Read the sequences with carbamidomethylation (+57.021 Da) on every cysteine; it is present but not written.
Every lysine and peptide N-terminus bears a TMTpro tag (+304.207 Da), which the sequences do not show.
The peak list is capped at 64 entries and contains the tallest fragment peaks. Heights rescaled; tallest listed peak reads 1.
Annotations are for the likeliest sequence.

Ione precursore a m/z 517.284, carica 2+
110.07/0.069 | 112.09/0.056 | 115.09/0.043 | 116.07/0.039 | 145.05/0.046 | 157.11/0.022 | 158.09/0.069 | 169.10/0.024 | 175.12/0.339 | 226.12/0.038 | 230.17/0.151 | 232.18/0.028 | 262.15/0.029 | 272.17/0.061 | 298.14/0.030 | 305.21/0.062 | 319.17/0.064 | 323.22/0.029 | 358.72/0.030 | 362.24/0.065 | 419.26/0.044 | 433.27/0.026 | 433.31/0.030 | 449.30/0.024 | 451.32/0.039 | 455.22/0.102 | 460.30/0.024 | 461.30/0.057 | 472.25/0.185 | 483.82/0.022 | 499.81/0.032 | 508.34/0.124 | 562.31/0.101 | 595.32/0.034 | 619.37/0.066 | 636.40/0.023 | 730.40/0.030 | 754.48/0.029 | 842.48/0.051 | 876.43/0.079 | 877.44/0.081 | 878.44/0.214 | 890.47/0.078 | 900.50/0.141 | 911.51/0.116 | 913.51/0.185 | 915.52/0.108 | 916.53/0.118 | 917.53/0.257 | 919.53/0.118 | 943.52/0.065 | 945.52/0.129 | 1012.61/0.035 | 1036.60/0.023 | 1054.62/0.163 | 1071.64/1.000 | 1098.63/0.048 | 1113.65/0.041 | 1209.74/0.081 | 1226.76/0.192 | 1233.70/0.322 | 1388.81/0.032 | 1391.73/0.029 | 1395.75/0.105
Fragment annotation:
mz,ion
175.12,y1
472.25,y4
433.27,b2
562.31,b3
730.40,b5
157.11,y1-H2O
158.09,y1-NH3
455.22,y4-NH3
112.09,immonium R-NH3
305.21,intact tag
Ranking:
1. AGEPAER - strong
PTMs: only the fixed ones
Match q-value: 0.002
Species: Mus musculus
Neutral mass: 1032.553 Da
Order taken from the database: A1-G2, P4-A5

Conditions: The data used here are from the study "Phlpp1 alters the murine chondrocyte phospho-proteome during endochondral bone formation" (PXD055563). The sample derives from Mus musculus. Experimental condition: material: chondrocytes; extract: total protein (unenriched); fraction: 09. Cleavage enzyme: trypsin. Instrument | Orbitrap Fusion Lumos.